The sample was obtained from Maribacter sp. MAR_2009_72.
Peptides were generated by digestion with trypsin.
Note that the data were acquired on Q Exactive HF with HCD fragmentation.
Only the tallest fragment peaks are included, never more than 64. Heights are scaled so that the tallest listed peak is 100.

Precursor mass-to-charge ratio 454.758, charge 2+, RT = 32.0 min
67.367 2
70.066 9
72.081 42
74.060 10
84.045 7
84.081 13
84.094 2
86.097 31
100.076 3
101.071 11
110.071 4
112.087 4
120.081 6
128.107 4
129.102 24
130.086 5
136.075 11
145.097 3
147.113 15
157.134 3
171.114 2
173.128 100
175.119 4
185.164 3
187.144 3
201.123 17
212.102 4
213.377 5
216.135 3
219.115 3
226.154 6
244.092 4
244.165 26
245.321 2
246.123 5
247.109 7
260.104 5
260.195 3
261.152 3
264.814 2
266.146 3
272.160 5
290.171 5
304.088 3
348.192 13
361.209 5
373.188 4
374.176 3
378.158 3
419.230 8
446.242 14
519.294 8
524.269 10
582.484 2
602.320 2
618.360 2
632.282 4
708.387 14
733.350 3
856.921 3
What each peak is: y1 (147.113); y2 (290.171); y3 (361.209); y4 (524.269); y6 (708.387); b2 (201.123); b3 (272.160); y1-18 (129.102); y1-17 (130.086); a1 (74.060); a2 (173.128); a3 (244.165); parent-17^2 (446.242); int VA (171.114); int AIY (348.192); int AIYA (419.230); imm V (72.081); imm K-17 (84.081); imm L/I (86.097); imm Y (136.075)
Proposed peptides:
  TVAIYAE[+14.0157]K, probable, 90%
Molecular formula: C42H69N9O13; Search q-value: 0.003; Neutral mass: 907.501 Da; Residues whose order the peaks leave open: T1-V2